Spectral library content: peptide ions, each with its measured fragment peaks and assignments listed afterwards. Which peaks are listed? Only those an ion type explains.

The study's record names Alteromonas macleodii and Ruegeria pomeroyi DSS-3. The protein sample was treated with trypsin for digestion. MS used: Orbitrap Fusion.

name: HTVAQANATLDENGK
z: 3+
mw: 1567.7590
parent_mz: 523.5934
mz_array: [186.087,201.123,204.134,239.114,269.145,301.150,318.177,338.182,409.219,429.210,447.220,519.267,537.278,545.220,562.246,590.308,608.315,675.330,722.358,776.378,847.414]
intensity_array: [296,178,518,668,188,248,478,343,805,248,385,200,869,190,999,178,461,901,259,619,221]
assignment: ["int AN","int TV","y2","b2","b5^2","y3-NH3","y3","b3","b4","y4-H2O","y4","b5-H2O","b5","y5-NH3","y5","b6-H2O","b6","y6","b7","y7","y8"]
Match confidence: 99%

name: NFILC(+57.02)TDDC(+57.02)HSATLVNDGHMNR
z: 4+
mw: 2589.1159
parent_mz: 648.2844
mz_array: [175.119,187.144,215.139,234.123,262.118,274.120,307.644,375.202,420.203,422.178,614.279,729.308,843.348,921.391,942.419,1055.502,1156.556,1227.581,1314.624]
intensity_array: [258,168,92,999,495,117,95,373,162,91,431,198,422,107,208,137,90,91,165]
assignment: ["y1","int TL-CO","int TL","a2","b2","int LC(+57.02)","y5^2","b3","y3","y7^2","y5","y6","y7","y16^2","y8","y9","y10","y11","y12"]
Match confidence: 99%

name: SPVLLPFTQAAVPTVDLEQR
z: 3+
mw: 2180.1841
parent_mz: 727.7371
mz_array: [171.113,175.119,181.097,185.092,197.128,199.107,201.123,284.160,303.177,397.244,413.203,474.234,479.254,510.328,545.306,616.308,660.329,754.450,759.399,860.445,940.479,957.498,983.555,1056.575,1125.640]
intensity_array: [93,158,64,58,63,101,66,159,125,148,65,90,189,228,199,75,123,63,138,153,69,999,73,65,60]
assignment: ["int AV","y1","int PT-H2O","b2","int PV","int PT","int TV","b3","y2","b4","int PTVD","int PFTQ","y8^2","b5","y4","int PFTQAA","y5","b7","y6","y7","y8-NH3","y8","b9","y9","b11"]
Match confidence: 99%